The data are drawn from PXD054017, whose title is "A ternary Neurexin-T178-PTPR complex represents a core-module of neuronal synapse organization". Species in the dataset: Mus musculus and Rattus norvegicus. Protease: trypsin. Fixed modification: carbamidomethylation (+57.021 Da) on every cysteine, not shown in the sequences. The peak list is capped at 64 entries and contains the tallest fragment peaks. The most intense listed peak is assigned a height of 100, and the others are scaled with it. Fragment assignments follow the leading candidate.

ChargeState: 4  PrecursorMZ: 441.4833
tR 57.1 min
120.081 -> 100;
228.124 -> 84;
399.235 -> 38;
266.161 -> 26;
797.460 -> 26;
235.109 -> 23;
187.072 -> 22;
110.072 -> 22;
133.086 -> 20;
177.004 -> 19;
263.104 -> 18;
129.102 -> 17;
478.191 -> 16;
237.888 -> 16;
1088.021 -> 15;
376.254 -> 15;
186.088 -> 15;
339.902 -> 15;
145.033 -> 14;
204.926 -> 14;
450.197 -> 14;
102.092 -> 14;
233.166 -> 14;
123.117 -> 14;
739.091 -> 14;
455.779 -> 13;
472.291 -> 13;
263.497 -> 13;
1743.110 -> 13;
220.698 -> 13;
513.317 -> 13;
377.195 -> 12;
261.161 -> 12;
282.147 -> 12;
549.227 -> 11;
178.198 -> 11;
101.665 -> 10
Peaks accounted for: 376.25 (y3 +KTK); 513.32 (y4 +H); 797.46 (y7 +GQV); 399.24 (y7^2); 455.78 (y8^2 +I); 478.19 (b5); 129.10 (y1-H2O); 450.20 (a5); 110.07 (Imm-H); 120.08 (Imm-F)
Interpretation: SGEGFIDFIGQVHKTK
Probability correct: 0.90
Modified residues: none
Chemical formula: C80H123N21O24
Precursor error: -0.5 ppm
Intensity explained: 36%
Cleavages seen: 5 of 15
Precursor neutral mass: 1761.904 Da